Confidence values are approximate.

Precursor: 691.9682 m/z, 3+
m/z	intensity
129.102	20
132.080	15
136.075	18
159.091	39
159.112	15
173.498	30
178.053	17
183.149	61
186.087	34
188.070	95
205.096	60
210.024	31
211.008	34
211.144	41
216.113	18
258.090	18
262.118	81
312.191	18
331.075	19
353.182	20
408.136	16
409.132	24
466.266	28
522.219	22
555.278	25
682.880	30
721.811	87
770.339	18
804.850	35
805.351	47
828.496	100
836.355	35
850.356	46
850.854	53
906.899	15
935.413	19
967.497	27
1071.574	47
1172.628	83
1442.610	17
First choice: GQFESHLRDC(+57.02)PDPC(+57.02)IGW
ID confidence: probable
Modified residues: carbamidomethylation on C10 and carbamidomethylation on C14 | Formula: C89H128N26O28S2 | Calculated monoisotopic mass: 2072.8833 Da | Matched intensity: 32% | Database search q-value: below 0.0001 | Observed mass: 2072.883 Da
Marked peaks: 205.10 -> y1; 262.12 -> y2; 186.09 -> b2; 1442.61 -> b12; 721.81 -> b12^2+; 770.34 -> b13^2+; 850.36 -> b14^2+; 906.90 -> b15^2+; 935.41 -> b16^2+; 159.09 -> imm. W; 850.85 -> b14^2+ isotope

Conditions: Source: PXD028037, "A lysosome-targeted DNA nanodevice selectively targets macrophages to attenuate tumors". The specimen is from Mus musculus. Cleaved with trypsin. The spectra come from Orbitrap Fusion Lumos, and fragmentation was by HCD.